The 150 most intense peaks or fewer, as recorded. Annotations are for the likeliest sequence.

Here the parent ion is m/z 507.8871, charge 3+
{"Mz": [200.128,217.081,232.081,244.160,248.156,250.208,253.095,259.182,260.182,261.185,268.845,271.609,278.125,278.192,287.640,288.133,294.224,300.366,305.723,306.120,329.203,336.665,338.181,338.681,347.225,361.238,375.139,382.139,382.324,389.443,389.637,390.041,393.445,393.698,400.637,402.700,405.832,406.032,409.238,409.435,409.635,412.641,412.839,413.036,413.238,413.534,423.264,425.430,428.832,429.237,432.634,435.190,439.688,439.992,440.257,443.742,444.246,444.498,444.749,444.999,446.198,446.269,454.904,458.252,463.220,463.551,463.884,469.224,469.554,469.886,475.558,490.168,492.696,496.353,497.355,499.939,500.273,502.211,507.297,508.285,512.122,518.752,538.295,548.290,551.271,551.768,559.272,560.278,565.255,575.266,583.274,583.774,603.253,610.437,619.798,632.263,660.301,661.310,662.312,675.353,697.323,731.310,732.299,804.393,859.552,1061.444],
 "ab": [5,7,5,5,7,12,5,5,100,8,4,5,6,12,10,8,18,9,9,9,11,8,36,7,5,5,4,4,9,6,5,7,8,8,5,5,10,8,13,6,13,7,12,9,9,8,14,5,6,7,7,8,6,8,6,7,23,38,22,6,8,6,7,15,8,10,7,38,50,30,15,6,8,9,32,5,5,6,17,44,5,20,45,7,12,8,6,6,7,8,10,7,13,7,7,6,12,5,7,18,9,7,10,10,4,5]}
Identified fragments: y2 = 294.224, y3 = 423.264, y4 = 538.295, y5 = 675.353, y5^2 = 338.181, y6 = 804.393, y6^2 = 402.700, y6-H2O^2 = 393.698, y9-H3PO4^2 = 551.271, y10-H3PO4^2 = 619.798, b3-NH3 = 306.120, parent-NH3^3 = 502.211, y5^2+i = 338.681, y9-H3PO4^2+i = 551.768
Potential peptides: {"QGHDS[+79.9663]LEHDELR[+6.0201]": "secure"}
Elemental formula: C52[13C]6H91N20O26P; Calculated monoisotopic mass: 1520.6352 Da; Precursor error: +2.8 ppm; Matched intensity: 17%; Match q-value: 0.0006; From protein: Transcription initiation factor TFIID subunit 7 (TAF7, Q15545); Position in protein: 209-220; Taxon: Homo sapiens; Neutral mass: 1520.639 Da; Order taken from the database: Q1-L6, L11-R12

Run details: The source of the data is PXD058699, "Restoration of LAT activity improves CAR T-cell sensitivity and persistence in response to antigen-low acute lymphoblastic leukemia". The sample analysed here came from Homo sapiens. Sample conditions: strain: Jurkat (CD22BBz CAR clone) co-incubated with NALM6; material: cells; time: 15 min co-incubation; extract: phosphopeptides (TiO2 and Fe-NTA enrichment); fraction: high pH fraction 6. The proteins underwent trypsin digestion. Fragment spectra were generated by HCD and measured on Q Exactive HF-X.